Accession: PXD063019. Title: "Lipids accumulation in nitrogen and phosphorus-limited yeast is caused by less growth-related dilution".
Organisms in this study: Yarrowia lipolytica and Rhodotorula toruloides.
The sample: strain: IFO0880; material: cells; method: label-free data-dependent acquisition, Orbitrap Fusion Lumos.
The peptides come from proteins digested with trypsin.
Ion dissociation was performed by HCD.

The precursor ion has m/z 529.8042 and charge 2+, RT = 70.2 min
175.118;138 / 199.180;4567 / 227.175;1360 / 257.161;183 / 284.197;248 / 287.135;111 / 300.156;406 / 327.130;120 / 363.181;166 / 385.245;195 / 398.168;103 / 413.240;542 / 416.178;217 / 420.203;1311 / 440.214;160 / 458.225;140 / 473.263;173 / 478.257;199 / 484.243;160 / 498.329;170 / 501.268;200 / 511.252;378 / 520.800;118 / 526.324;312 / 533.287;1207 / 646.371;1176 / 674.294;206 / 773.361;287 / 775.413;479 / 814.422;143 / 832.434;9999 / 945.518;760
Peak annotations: {"y1 +R": 175.12, "y3 +GM": 363.18, "y4 +G": 420.20, "y5 +L": 533.29, "y6 +L": 646.37, "y7 +E": 775.41, "y8 +G": 832.43, "y9 +I": 945.52, "y9 2+": 473.26, "b2 +LI": 227.18, "b3 +G": 284.20, "b4 +E": 413.24, "b5 +L": 526.32, "y8-H2O": 814.42, "a2": 199.18, "a4": 385.25, "a5": 498.33, "parent-H2O 2+": 520.80, "int IGE": 300.16}
Candidates, best first: {"LIGELLGGMR": "secure"}
Theoretical neutral mass: 1057.5954 Da | Precursor mass error: -1.5 ppm | Explained intensity: 91%